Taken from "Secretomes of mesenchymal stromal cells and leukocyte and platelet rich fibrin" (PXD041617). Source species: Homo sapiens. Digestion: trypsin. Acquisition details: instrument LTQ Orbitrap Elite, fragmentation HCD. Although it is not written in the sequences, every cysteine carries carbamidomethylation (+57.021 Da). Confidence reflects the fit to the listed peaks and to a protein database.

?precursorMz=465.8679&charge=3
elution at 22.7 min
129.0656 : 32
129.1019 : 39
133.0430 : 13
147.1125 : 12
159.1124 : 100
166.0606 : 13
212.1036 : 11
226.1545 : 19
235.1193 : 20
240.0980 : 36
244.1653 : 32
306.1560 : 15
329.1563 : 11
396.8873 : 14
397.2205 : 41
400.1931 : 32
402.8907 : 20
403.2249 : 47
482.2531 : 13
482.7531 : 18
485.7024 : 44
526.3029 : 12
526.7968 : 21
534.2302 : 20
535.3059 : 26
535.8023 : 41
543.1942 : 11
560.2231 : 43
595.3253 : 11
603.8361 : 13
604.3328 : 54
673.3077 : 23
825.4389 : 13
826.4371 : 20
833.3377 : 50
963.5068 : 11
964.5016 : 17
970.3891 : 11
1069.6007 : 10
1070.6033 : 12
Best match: EQAPHCICAN(-nh3)GR
Est. probability: 70%
Close rivals: none close
Annotation: y7 = 833.3377, y8^2 = 485.7024, y5 = 560.2231, b2-H2O = 240.0980, y4 = 400.1931, y6 = 673.3077, APH internal = 306.1560, immonium C(cam) = 133.0430, y5-NH3 = 543.1942, y3 = 329.1563, y8 = 970.3891